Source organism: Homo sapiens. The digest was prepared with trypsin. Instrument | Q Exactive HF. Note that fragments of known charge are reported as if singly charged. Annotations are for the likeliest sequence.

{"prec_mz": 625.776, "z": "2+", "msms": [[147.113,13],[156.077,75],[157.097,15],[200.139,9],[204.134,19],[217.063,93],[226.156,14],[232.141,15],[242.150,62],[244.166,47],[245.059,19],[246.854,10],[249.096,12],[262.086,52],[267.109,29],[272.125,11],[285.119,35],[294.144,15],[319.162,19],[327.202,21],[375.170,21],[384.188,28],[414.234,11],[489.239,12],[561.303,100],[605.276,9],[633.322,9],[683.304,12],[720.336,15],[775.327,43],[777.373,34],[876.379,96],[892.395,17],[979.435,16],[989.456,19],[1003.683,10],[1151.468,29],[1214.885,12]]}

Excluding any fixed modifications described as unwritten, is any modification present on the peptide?
No modifications to list.

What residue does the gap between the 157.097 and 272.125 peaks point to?
The match is aspartate (D): gap 115.028, residue mass 115.027.

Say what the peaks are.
{"147.11": "y1", "157.10": "b2", "204.13": "y2", "272.13": "b3", "319.16": "y3", "414.23": "y4-H2O", "633.32": "y6", "777.37": "y8", "892.40": "y9", "979.44": "y10", "1151.47": "y12"}

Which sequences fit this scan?
- VGDSDGSSNLDGK, probability 0.99

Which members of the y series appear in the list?
y1, y2, y3, y6, y8, y9, y10 and y12.